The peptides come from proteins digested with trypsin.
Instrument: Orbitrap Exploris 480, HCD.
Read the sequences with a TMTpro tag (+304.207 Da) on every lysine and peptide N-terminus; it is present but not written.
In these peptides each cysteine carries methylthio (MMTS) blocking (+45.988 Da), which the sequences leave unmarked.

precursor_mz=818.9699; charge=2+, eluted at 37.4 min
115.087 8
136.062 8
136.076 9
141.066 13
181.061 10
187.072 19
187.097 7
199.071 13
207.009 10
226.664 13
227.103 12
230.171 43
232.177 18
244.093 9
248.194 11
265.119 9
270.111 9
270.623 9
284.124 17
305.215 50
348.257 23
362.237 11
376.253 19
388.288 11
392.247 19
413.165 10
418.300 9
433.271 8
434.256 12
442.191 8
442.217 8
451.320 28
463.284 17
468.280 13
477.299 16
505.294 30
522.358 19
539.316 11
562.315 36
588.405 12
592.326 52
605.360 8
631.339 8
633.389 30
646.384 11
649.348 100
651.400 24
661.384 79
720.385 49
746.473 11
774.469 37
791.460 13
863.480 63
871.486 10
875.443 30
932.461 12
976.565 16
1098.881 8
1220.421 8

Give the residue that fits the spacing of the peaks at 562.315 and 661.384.
It works out to 99.069, which fits valine (V) (residue mass 99.068).

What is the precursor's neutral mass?
Using (m/z − 1.00728) × 2, the mass is 1635.925 Da.

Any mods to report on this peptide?
No reportable modification.

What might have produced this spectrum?
AEGVIPDEAK, 99%

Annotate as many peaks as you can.
cleaved tag 305.215
a_1+ 348.257
b_1+ 376.253
int(PDEA) 413.165
y_1+ 451.320
a_2+ 477.299
b_2+ 505.294
y_2+ 522.358
b_3+ 562.315
y_3-H2O+ 633.389
y_3+ 651.400
b_4+ 661.384
a_5+ 746.473
b_5+ 774.469
y_5+ 863.480
y_6+ 976.565

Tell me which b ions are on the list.
b1, b2, b3, b4 and b5.

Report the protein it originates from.
Serine/arginine-rich splicing factor 11 (SRSF11, Q05519), residues 111 to 120.

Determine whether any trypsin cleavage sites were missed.
None.

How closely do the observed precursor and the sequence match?
Error -4.7 ppm vs. calculated m/z 818.9737.